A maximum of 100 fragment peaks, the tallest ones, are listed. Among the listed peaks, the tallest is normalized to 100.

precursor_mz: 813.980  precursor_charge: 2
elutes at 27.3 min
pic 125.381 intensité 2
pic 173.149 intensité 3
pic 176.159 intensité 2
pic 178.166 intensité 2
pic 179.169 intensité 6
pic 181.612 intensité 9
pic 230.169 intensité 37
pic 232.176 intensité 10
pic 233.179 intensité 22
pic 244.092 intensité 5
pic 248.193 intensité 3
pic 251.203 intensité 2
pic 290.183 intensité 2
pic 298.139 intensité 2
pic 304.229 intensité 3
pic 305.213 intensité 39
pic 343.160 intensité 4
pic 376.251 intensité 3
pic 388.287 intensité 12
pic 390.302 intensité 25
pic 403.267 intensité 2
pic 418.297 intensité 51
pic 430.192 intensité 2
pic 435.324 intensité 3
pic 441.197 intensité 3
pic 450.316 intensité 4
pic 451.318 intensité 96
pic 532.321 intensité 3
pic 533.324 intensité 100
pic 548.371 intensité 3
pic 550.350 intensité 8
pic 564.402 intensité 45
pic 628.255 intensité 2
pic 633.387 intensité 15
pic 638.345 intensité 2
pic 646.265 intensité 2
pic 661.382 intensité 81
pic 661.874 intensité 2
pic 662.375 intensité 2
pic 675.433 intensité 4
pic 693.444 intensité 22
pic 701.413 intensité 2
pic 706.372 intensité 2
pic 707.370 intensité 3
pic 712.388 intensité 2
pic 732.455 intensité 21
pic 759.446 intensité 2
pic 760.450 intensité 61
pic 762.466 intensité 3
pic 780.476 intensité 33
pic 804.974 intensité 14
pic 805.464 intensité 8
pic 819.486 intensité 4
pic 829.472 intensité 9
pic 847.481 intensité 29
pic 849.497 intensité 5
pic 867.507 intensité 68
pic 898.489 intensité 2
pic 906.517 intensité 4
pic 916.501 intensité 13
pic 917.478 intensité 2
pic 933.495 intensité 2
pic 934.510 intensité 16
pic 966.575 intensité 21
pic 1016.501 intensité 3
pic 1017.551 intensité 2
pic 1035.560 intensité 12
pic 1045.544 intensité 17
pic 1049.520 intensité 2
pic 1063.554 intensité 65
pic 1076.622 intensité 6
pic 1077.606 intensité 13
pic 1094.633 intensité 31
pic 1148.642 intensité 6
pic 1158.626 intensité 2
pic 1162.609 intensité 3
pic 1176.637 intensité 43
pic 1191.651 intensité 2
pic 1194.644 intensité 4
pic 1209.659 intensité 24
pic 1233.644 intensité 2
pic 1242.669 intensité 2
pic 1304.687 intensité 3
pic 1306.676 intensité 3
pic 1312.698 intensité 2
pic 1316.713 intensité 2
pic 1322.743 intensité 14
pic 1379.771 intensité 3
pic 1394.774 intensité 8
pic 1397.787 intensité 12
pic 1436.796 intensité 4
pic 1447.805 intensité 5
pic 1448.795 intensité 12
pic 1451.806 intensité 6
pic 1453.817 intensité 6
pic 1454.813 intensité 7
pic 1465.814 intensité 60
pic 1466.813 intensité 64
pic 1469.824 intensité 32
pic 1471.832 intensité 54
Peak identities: 451.318: y1, 564.402: y2, 693.444: y3, 780.476: y4, 867.507: y5, 966.575: y6, 1094.633: y7, 1209.659: y8, 418.297: b1, 533.324: b2, 661.382: b3, 760.450: b4, 847.481: b5, 934.510: b6, 1063.554: b7, 1176.637: b8, 675.433: y3-18, 762.466: y4-18, 849.497: y5-18, 1076.622: y7-18, 1077.606: y7-17, 1191.651: y8-18, 829.472: b5-18, 916.501: b6-18, 917.478: b6-17, 1045.544: b7-18, 1158.626: b8-18, 390.302: a1, 633.387: a3, 732.455: a4, 819.486: a5, 906.517: a6, 1035.560: a7, 1148.642: a8, 804.974: p-18^2, 805.464: p-17^2, 244.092: internal DQ, 343.160: internal DQV, 430.192: internal DQVS, 305.213: tag ion
Best candidate: (tmtpro)-LDQVSSEIK(tmtpro)
Posterior probability: 99%
Molecular formula: C59[13C]14H125N13[15N]4O23
Bonds covered: 8 of 8

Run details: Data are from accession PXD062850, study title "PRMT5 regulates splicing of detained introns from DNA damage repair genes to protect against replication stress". The sample originates from Homo sapiens. Experimental condition: material: Merkel cell carcinoma cells. Peptides were produced with trypsin as the protease. Acquisition: HCD on Orbitrap Eclipse.